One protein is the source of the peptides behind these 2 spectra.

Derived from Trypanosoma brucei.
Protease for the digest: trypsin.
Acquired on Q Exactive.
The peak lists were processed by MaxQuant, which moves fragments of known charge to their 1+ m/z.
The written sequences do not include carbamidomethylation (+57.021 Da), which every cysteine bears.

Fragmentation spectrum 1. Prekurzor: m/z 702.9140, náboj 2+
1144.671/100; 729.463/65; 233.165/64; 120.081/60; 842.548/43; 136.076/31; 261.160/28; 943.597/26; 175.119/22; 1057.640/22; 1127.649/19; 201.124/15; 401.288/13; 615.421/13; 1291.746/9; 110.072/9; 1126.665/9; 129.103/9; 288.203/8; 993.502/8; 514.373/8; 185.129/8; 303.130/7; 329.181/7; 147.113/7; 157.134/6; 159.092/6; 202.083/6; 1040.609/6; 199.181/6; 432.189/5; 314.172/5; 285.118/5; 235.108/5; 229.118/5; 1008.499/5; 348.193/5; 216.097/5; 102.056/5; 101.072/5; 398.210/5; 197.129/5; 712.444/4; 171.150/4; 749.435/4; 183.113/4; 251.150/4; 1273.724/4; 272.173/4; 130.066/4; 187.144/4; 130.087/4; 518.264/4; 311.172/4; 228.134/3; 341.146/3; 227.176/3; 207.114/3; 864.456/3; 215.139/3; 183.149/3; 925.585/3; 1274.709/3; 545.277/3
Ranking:
  IFSNTINTIIIR (confidence 99%)
Fragment assignments:
1144.671/100 <y10>; 729.463/65 <y6>; 233.165/64 <a2>; 120.081/60 <immonium F>; 842.548/43 <y7>; 136.076/31 <?>; 261.160/28 <b2>; 943.597/26 <y8>; 175.119/22 <y1>; 1057.640/22 <y9>; 1127.649/19 <y10-NH3>; 201.124/15 <?>; 401.288/13 <y3>; 615.421/13 <y5>; 1291.746/9 <y11>; 110.072/9 <?>; 1126.665/9 <y10-H2O>; 129.103/9 <?>; 288.203/8 <y2>; 993.502/8 <?>; 514.373/8 <y4>; 185.129/8 <?>; 303.130/7 <int. SNT>; 329.181/7 <int. NTI>; 147.113/7 <?>; 157.134/6 <?>; 159.092/6 <?>; 202.083/6 <int. SN>; 1040.609/6 <y9-NH3>; 199.181/6 <int. II-CO>; 432.189/5 <?>; 314.172/5 <?>; 285.118/5 <int. SNT-H2O>; 235.108/5 <int. FS>; 229.118/5 <?>; 1008.499/5 <?>; 348.193/5 <b3>; 216.097/5 <int. NT>; 102.056/5 <?>; 101.072/5 <?>; 398.210/5 <?>; 197.129/5 <int. TI-H2O>; 712.444/4 <y6-NH3>; 171.150/4 <?>; 749.435/4 <?>; 183.113/4 <?>; 251.150/4 <?>; 1273.724/4 <y11-H2O>; 272.173/4 <?>; 130.066/4 <?>; 187.144/4 <int. TI-CO>; 130.087/4 <?>; 518.264/4 <?>; 311.172/4 <int. NTI-H2O>; 228.134/3 <int. IN>; 341.146/3 <?>; 227.176/3 <int. II>; 207.114/3 <int. FS-CO>; 864.456/3 <?>; 215.139/3 <int. TI>; 183.149/3 <?>; 925.585/3 <y8-H2O>; 1274.709/3 <y11-NH3>; 545.277/3 <b5-H2O>

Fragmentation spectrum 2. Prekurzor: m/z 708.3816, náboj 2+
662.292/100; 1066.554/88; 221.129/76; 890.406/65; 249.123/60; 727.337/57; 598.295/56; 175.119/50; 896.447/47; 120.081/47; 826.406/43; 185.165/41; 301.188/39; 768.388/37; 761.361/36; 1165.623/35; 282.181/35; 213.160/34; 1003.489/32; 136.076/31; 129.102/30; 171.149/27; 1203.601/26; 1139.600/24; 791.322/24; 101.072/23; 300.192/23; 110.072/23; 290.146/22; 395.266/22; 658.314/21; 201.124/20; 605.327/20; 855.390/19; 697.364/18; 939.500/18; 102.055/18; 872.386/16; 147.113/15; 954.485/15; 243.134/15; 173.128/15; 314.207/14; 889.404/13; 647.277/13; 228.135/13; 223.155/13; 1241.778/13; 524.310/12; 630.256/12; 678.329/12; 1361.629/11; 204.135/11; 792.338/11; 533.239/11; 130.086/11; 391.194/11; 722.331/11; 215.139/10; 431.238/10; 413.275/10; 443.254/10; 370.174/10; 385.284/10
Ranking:
  IVSLIEVPGEM[Oxidation]GR (confidence 98%)
Fragment assignments:
662.292/100 <y6>; 1066.554/88 <?>; 221.129/76 <?>; 890.406/65 <y8>; 249.123/60 <?>; 727.337/57 <?>; 598.295/56 <y6-CH4SO>; 175.119/50 <y1>; 896.447/47 <?>; 120.081/47 <?>; 826.406/43 <y8-CH4SO>; 185.165/41 <a2>; 301.188/39 <?>; 768.388/37 <?>; 761.361/36 <y7>; 1165.623/35 <?>; 282.181/35 <b3-H2O>; 213.160/34 <b2>; 1003.489/32 <y9>; 136.076/31 <?>; 129.102/30 <?>; 171.149/27 <?>; 1203.601/26 <y11>; 1139.600/24 <y11-CH4SO>; 791.322/24 <?>; 101.072/23 <?>; 300.192/23 <b3>; 110.072/23 <?>; 290.146/22 <?>; 395.266/22 <b4-H2O>; 658.314/21 <?>; 201.124/20 <?>; 605.327/20 <?>; 855.390/19 <?>; 697.364/18 <y7-CH4SO>; 939.500/18 <?>; 102.055/18 <immonium E>; 872.386/16 <y8-H2O>; 147.113/15 <?>; 954.485/15 <?>; 243.134/15 <?>; 173.128/15 <?>; 314.207/14 <int. SLI>; 889.404/13 <?>; 647.277/13 <?>; 228.135/13 <?>; 223.155/13 <?>; 1241.778/13 <?>; 524.310/12 <?>; 630.256/12 <?>; 678.329/12 <?>; 1361.629/11 <?>; 204.135/11 <?>; 792.338/11 <?>; 533.239/11 <?>; 130.086/11 <?>; 391.194/11 <?>; 722.331/11 <?>; 215.139/10 <?>; 431.238/10 <?>; 413.275/10 <b4>; 443.254/10 <?>; 370.174/10 <?>; 385.284/10 <a4>

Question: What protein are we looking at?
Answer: leucine--tRNA ligase (Tb11.02.1210, Q386D9).

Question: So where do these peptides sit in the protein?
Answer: IVSLIEVPGEMGR (428-440), IFSNTINTIIIR (806-817).

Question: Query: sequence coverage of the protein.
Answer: The peptides include 25 of the 1074 residues of the protein (2%).